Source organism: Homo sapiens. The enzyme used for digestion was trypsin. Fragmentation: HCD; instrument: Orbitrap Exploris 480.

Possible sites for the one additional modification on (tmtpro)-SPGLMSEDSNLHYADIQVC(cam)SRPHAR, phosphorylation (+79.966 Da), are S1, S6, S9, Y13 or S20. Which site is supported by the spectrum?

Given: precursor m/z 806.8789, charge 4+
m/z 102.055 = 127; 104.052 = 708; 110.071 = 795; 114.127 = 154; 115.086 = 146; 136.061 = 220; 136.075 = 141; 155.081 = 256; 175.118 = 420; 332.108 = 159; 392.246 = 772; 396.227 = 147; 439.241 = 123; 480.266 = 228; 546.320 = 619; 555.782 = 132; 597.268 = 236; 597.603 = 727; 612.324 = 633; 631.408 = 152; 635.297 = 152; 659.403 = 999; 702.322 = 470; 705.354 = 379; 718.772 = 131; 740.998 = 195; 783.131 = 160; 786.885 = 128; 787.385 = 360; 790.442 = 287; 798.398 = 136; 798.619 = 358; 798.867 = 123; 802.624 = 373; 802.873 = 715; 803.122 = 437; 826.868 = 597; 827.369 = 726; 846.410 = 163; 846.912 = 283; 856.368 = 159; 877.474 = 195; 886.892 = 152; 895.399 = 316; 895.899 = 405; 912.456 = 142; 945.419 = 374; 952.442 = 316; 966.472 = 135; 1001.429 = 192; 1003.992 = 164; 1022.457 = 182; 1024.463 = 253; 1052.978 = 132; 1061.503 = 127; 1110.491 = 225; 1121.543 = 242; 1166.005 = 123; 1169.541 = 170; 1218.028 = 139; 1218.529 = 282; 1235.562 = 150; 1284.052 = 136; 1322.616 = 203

Fits Y13, not S9: y14(3+) at 597.268, y14(2+) at 895.399 and b10 at 1322.616. Judged by y14(3+) at 597.268, y14(2+) at 895.399 and b8 at 1121.543, the fit is to Y13 and not to S6. The evidence from y10(2+) at 612.324, y12(2+) at 705.354 and b15(2+) at 1001.429 fits Y13 and not S20. The site is Y13: (tmtpro)-SPGLMSEDSNLHY(ph)ADIQVC(cam)SRPHAR.

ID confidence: 0.98
Fragment annotation:
- 102.055: immonium E
- 104.052: immonium M
- 110.071: immonium H
- 136.075: immonium Y
- 155.081: int(PG)
- 175.118: y1
- 332.108: int(SED)
- 392.246: b1
- 480.266: y4
- 546.320: b3
- 555.782: y9(2+)
- 597.268: y14(3+)
- 612.324: y10(2+)
- 631.408: a4
- 659.403: b4
- 705.354: y12(2+)
- 786.885: b12(2+)
- 790.442: b5
- 802.624: precursor-NH3(4+)
- 802.873: precursor-NH3(4+)+i
- 803.122: precursor-NH3(4+)+2i
- 826.868: y13(2+)
- 827.369: y13(2+)+i
- 877.474: b6
- 886.892: y14-NH3(2+)
- 895.399: y14(2+)
- 895.899: y14(2+)+i
- 1001.429: b15(2+)
- 1121.543: b8
- 1166.005: y19-NH3(2+)
- 1218.028: y20(2+)
- 1218.529: y20(2+)+i
- 1322.616: b10